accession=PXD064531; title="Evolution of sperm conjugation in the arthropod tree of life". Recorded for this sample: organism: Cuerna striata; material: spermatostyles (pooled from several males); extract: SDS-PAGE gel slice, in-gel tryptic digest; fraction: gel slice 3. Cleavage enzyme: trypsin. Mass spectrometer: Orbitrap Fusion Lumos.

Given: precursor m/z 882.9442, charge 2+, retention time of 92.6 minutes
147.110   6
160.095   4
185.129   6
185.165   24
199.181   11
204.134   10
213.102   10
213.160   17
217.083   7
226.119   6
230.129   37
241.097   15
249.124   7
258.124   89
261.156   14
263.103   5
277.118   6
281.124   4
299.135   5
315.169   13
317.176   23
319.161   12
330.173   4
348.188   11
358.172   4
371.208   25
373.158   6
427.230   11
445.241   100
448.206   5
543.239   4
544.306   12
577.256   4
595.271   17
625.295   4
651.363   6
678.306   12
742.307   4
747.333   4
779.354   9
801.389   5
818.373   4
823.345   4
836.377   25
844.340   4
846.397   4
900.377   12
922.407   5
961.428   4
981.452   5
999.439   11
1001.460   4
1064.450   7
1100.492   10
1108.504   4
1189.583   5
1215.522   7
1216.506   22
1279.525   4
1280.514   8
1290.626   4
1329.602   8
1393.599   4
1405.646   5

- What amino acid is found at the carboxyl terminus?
  Lysine, i.e. K.

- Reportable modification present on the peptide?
  Nope.

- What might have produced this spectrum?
  VLFDTGSSDLWVPSNK
Confidence: 99%

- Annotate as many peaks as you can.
  147.11 is y1+ | 185.17 is a2+ | 213.16 is b2+ | 261.16 is y2+ | 281.12 is int PSN-H2O | 299.14 is int PSN | 330.17 is y3-H2O+ | 348.19 is y3+ | 427.23 is y4-H2O+ | 445.24 is y4+ | 544.31 is y5+ | 922.41 is b9+ | 1189.58 is y11+ | 1290.63 is y12+ | 1405.65 is y13+

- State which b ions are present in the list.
  b2 and b9.

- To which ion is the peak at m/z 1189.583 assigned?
  m/z 1189.583 is labelled y11+, which refers to the last 11 residues (GSSDLWVPSNK), charge 1+.

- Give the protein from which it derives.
  Peptidase A1 domain-containing protein (g.30554, A0A1B6F4C7, Cuerna arida), residues 82 to 97.